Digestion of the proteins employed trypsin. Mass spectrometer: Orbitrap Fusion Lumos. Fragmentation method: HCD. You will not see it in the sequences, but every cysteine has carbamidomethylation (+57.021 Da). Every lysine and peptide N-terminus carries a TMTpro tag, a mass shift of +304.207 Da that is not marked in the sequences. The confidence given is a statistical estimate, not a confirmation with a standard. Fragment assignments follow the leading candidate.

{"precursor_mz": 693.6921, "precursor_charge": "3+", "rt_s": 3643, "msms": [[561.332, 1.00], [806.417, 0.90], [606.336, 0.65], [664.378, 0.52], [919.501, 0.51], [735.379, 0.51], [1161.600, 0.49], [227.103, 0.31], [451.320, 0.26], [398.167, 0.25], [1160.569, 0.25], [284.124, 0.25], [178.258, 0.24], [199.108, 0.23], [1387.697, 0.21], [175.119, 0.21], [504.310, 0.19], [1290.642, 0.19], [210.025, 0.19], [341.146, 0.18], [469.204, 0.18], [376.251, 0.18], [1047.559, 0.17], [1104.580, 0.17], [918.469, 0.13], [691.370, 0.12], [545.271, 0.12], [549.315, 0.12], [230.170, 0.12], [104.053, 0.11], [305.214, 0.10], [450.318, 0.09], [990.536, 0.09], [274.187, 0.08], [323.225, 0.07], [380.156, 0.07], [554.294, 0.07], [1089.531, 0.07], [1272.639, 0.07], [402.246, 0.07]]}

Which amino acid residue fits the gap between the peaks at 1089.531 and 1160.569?
The residue mass of alanine (A) is 71.037, which matches the gap of 71.038.

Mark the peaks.
175.119 is y1, 274.187 is y2, 402.246 is y3, 549.315 is y4, 606.336 is y5, 735.379 is y6, 806.417 is y7, 919.501 is y8, 990.536 is y9, 1047.559 is y10, 1104.580 is y11, 1161.600 is y12, 1290.642 is y13, 1387.697 is y14, 376.251 is b1, 504.310 is b2, 561.332 is b3, 918.469 is b6, 1089.531 is b9, 1160.569 is b10, 1272.639 is y13-H2O, 199.108 is internal-PE-CO, 227.103 is internal-PE, 284.124 is internal-PEG, 341.146 is internal-PEGG, 398.167 is internal-PEGGG, 469.204 is internal-PEGGGA, 104.053 is immonium M, 305.214 is cleaved tag

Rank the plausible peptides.
AQGMPEGGGALAEGFQVR [0.99]

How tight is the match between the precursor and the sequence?
m/z (calc) = 693.6919; error = +0.2 ppm.

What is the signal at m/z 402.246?
m/z 402.246 is assigned as y3, that is, the last 3 residues (QVR), charge 1+.